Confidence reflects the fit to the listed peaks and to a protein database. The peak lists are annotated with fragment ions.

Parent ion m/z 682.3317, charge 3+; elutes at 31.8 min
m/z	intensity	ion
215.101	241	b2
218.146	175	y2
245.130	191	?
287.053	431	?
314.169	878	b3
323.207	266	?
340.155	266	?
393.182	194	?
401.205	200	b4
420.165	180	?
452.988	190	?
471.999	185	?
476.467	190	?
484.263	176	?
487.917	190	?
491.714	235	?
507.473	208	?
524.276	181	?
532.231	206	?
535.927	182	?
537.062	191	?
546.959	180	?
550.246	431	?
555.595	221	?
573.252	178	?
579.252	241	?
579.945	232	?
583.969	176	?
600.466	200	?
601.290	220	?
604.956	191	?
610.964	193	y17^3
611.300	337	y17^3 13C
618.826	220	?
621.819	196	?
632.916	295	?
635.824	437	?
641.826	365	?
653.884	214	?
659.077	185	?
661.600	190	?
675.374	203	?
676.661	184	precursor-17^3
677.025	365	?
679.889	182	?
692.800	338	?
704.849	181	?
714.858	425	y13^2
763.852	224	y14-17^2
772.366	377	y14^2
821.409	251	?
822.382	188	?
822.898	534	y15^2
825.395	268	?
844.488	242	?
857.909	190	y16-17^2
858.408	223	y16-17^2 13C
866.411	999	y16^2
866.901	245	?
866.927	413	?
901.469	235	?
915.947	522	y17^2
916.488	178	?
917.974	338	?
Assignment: DVVSTDFVGDSRSSIFDAK
Confidence in the match: 90%
Modifications: none; Explained intensity: 33%; Bond coverage: 6 of 18; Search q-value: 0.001; Measured neutral mass: 2043.973 Da; Specificity: one end was not made by the enzyme; Order not fixed by the main ion series: D1-V2, F7-D17, A18-K19

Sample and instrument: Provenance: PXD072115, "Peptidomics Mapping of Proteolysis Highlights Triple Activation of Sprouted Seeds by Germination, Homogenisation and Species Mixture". Data acquired on timsTOF Pro.